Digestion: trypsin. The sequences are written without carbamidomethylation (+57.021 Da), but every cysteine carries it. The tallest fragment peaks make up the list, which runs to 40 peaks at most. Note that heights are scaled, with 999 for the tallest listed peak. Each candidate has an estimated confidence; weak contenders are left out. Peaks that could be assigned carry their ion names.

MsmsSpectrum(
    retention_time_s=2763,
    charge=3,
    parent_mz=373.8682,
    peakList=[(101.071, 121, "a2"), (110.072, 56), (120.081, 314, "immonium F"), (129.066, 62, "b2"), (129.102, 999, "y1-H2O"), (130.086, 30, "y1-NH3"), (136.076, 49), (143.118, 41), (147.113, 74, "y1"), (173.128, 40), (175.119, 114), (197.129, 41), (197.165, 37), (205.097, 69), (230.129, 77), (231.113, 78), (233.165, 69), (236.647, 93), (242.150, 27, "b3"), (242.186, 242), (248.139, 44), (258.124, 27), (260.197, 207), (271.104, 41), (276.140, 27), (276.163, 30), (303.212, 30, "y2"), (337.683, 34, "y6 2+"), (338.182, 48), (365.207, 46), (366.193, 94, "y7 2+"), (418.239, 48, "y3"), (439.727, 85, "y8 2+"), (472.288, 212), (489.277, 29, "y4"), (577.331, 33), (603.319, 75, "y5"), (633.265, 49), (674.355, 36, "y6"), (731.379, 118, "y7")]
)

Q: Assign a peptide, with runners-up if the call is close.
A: GALFGANAN[Deamidated]RK (very strong, 98%)

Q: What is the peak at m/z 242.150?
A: At m/z 242.150: b3, corresponding to the first 3 residues (GAL), charge 1+.

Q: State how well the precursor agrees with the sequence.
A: Calculation gives m/z 373.8684, hence an error of -0.4 ppm.

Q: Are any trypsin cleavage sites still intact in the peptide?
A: 1, C-terminal to R10.

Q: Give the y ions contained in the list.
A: y1, y2, y3, y4, y5, y6, y7 and y8.